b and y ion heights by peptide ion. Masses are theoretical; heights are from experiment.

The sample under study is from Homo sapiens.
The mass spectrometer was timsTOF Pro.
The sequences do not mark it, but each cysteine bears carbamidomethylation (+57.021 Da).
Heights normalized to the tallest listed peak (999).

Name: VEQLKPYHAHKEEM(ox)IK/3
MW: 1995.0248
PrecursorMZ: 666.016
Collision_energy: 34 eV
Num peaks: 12
348.208 649 b6(2+)
536.275 649 y4
569.787 675 y9(2+)
666.365 714 b11(2+)
695.409 285 b6
699.845 779 y11(2+)
763.893 999 y12(2+)
793.412 739 y6
820.435 753 y13(2+)
930.471 532 y7
1001.508 597 y8
1066.568 143 b9

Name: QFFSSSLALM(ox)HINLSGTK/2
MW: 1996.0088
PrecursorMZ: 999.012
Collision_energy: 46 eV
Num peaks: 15
276.134 806 b2
305.182 277 y3
392.214 710 y4
423.203 867 b3
505.298 433 y5
510.235 518 b4
619.341 541 y6
684.299 999 b6
732.425 518 y7
868.420 433 b8
869.484 493 y8
981.504 638 b9
1016.519 132 y9
1200.641 337 y11
1400.757 373 y13

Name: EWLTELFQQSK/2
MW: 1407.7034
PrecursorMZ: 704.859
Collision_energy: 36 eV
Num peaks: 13
234.145 213 y2
316.129 421 b2
362.203 427 y3
490.262 562 y4
530.261 213 b4
637.330 999 y5
659.304 224 b5
750.414 562 y6
772.388 281 b6
879.457 635 y7
980.505 406 y8
1093.589 562 y9
1175.573 130 b9

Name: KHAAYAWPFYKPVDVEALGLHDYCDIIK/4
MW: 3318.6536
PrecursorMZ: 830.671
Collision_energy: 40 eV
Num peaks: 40
260.197 339 y2
266.161 362 b2
337.198 502 b3
373.281 473 y3
406.205 164 y6(2+)
408.235 368 b4
414.711 269 b7(2+)
463.238 298 b8(2+)
463.718 561 y7(2+)
532.247 999 y8(2+)
536.772 374 b9(2+)
571.299 362 b5
588.790 368 y9(2+)
617.300 275 y10(2+)
618.303 152 b10(2+)
642.336 304 b6
648.339 321 y5
682.351 421 b11(2+)
709.361 579 y12(2+)
780.412 456 b13(2+)
811.402 58 y6
823.416 263 y14(2+)
828.415 310 b7
880.930 783 y15(2+)
887.459 304 b15(2+)
926.429 450 y7
930.464 70 y16(2+)
978.990 280 y17(2+)
987.499 146 b17(2+)
1043.038 327 y18(2+)
1044.041 280 b18(2+)
1063.488 251 y8
1072.536 286 b9
1072.552 263 b19(2+)
1124.570 257 y19(2+)
1176.572 280 y9
1198.104 345 y20(2+)
1233.593 134 y10
1235.600 58 b10
1246.630 333 y21(2+)